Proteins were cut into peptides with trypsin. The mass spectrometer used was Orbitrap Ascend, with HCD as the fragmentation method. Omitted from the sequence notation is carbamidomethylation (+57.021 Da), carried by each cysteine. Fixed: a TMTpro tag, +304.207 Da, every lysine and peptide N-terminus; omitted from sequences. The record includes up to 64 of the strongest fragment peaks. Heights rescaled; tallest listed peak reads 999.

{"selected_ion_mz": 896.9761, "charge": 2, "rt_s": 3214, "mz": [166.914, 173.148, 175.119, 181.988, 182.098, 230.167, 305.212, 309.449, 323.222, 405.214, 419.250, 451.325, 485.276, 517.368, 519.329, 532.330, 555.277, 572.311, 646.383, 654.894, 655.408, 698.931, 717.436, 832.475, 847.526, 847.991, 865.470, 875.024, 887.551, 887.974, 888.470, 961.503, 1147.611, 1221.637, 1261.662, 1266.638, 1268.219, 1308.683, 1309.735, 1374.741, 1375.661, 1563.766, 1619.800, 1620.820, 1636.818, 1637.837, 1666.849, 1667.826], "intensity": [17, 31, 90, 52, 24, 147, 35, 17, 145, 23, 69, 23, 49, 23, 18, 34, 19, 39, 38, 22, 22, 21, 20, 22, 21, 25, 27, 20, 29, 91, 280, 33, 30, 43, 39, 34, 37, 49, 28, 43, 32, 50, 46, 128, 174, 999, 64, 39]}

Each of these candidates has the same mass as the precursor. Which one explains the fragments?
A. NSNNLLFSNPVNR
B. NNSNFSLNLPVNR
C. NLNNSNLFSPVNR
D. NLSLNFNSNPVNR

Best fit: C
Ion types: b and y; matched: 4 for A, 4 for B, 9 for C and 4 for D.

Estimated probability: 99%
Identified fragments: y_1 (175.119), intact tag (305.212), b_1 (419.250), y_4 (485.276), y_5 (572.311), b_3 (646.383), y_7 (832.475), precursor-H2O++ (887.974), precursor-NH3++ (888.470), b_6 (961.503), b_8 (1221.637), b_9 (1308.683)